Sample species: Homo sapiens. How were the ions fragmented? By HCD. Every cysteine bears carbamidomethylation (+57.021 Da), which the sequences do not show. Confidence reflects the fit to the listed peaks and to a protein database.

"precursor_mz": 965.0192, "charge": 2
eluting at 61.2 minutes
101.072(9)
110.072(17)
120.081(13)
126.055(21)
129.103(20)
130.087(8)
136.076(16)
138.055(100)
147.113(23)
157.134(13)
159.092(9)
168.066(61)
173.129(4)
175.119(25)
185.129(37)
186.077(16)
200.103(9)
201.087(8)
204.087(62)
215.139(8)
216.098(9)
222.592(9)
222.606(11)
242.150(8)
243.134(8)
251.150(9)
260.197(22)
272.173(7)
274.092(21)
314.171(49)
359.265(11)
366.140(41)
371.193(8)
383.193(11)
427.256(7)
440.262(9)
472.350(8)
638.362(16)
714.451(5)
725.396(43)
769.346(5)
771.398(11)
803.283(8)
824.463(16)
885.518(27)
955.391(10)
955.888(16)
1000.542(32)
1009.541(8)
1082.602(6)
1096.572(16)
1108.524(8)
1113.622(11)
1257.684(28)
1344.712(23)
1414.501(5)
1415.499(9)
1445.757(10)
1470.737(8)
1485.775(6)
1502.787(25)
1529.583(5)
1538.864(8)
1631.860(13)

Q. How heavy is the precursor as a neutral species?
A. Mass (neutral) 1928.024 Da, computed as (m/z − 1.00728) × 2.

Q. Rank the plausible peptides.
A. LAELGTSGSIDGNNQLVIK, 0.99

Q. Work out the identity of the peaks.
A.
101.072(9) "immonium Q"
110.072(17) "unknown"
120.081(13) "unknown"
126.055(21) "unknown"
129.103(20) "y1-H2O"
130.087(8) "y1-NH3"
136.076(16) "unknown"
138.055(100) "unknown"
147.113(23) "y1"
157.134(13) "a2"
159.092(9) "unknown"
168.066(61) "unknown"
173.129(4) "unknown"
175.119(25) "unknown"
185.129(37) "b2"
186.077(16) "unknown"
200.103(9) "unknown"
201.087(8) "unknown"
204.087(62) "unknown"
215.139(8) "unknown"
216.098(9) "unknown"
222.592(9) "unknown"
222.606(11) "unknown"
242.150(8) "unknown"
243.134(8) "unknown"
251.150(9) "unknown"
260.197(22) "y2"
272.173(7) "unknown"
274.092(21) "unknown"
314.171(49) "b3"
359.265(11) "y3"
366.140(41) "unknown"
371.193(8) "AELG internal"
383.193(11) "unknown"
427.256(7) "b4"
440.262(9) "unknown"
472.350(8) "y4"
638.362(16) "unknown"
714.451(5) "y6"
725.396(43) "unknown"
769.346(5) "unknown"
771.398(11) "unknown"
803.283(8) "unknown"
824.463(16) "unknown"
885.518(27) "y8"
955.391(10) "unknown"
955.888(16) "unknown"
1000.542(32) "y9"
1009.541(8) "unknown"
1082.602(6) "unknown"
1096.572(16) "unknown"
1108.524(8) "unknown"
1113.622(11) "y10"
1257.684(28) "y12"
1344.712(23) "y13"
1414.501(5) "unknown"
1415.499(9) "unknown"
1445.757(10) "y14"
1470.737(8) "unknown"
1485.775(6) "unknown"
1502.787(25) "y15"
1529.583(5) "unknown"
1538.864(8) "unknown"
1631.860(13) "unknown"

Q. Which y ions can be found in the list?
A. y1, y2, y3, y4, y6, y8, y9, y10, y12, y13, y14 and y15.

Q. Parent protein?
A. Eukaryotic translation initiation factor 2 subunit 2 (EIF2S2, P20042), residues 241 to 259.

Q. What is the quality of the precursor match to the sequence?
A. Taking 965.0180 as the calculated m/z, the error equals +1.2 ppm.

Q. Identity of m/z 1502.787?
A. The peak at m/z 1502.787 is y15: the last 15 residues (GTSGSIDGNNQLVIK), charge 1+.